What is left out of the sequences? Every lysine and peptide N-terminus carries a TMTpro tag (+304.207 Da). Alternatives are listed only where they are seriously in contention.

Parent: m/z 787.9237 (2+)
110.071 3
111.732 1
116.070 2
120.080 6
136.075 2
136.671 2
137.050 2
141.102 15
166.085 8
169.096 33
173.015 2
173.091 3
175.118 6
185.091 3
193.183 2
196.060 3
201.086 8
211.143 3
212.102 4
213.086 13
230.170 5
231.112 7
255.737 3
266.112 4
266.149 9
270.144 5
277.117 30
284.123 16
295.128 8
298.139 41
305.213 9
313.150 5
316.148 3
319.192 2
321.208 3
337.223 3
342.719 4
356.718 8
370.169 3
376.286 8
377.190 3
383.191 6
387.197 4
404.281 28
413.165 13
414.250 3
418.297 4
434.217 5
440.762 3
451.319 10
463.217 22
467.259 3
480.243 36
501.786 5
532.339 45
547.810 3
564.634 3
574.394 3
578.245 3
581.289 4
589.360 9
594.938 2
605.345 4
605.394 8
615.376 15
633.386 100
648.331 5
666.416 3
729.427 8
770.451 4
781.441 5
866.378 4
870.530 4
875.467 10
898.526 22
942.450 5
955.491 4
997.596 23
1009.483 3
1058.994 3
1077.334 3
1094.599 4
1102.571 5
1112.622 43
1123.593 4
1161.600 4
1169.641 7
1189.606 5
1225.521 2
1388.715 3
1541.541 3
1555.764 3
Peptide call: VQTPPAVDPAEF
Confidence: 99%
Mods: only the fixed ones
Precursor error: +1.0 ppm
Share of listed intensity explained: 71%
Bond coverage: 8 of 11
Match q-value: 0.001
Species: Mus musculus
Termini: one end was not made by the enzyme
Peak identities:
166.09,y1 +F
295.13,y2 +E
463.22,y4 +PA
578.25,y5 +D
942.45,y9
404.28,b1 +V
532.34,b2 +Q
633.39,b3 +T
898.53,b6 +PPA
997.60,b7 +V
1112.62,b8 +D
277.12,y2-H2O
615.38,b3-H2O
376.29,a1
605.39,a3
870.53,a6
141.10,PA-CO internal
169.10,PA internal
173.09,AE-CO internal
185.09,DP-CO internal
201.09,AE internal
213.09,DP internal
266.15,PPA internal
284.12,DPA internal
298.14,PAE internal
383.19,PAVD internal
413.17,DPAE internal
480.24,PPAVD internal
120.08,imm F
305.21,whole tag

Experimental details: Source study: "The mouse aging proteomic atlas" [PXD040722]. Source species: Mus musculus. The sample: strain: C57BL/6J; genotype: wild type; mixed in run: ages 6, 15, 24 and 30 months. The protease here was trypsin. Source instrument: Orbitrap Fusion Lumos.